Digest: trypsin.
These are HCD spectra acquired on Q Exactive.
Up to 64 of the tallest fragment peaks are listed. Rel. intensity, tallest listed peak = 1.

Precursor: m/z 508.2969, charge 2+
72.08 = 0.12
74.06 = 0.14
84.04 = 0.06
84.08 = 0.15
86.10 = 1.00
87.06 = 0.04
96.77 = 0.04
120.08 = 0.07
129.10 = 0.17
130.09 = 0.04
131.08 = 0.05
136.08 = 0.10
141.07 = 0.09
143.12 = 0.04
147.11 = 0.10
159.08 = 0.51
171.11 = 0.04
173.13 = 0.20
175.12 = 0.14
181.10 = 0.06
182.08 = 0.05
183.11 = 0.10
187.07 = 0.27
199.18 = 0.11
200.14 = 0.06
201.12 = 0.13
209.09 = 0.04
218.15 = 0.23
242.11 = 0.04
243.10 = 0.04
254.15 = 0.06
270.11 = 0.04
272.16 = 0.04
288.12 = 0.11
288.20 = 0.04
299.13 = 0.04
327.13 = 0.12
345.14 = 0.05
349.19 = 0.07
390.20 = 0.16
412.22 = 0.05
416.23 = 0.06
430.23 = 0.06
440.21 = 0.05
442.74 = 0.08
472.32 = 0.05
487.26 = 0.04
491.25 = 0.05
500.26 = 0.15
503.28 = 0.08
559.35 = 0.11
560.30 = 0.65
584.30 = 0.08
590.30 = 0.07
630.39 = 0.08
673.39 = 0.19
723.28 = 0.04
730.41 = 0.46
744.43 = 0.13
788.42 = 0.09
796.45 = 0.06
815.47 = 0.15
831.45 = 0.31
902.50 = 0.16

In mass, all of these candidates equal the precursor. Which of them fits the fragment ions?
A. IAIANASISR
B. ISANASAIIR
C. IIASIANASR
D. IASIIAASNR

B, which is ISANASAIIR. Totals of matched b and y ions: 4 for A, 10 for B, 2 for C and 6 for D.

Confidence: 99%
Annotated peaks: 86.10 imm. L/I, 173.13 a2, 902.50 y9, 815.47 y8, 175.12 y1, 201.12 b2, 744.43 y7, 559.35 y5, 183.11 b2-H2O, 630.39 y6, 442.74 y9-H2O 2+, 254.15 b3-H2O, 440.21 b5-NH3, 472.32 y4, 272.16 b3, 288.20 y2, 87.06 imm. N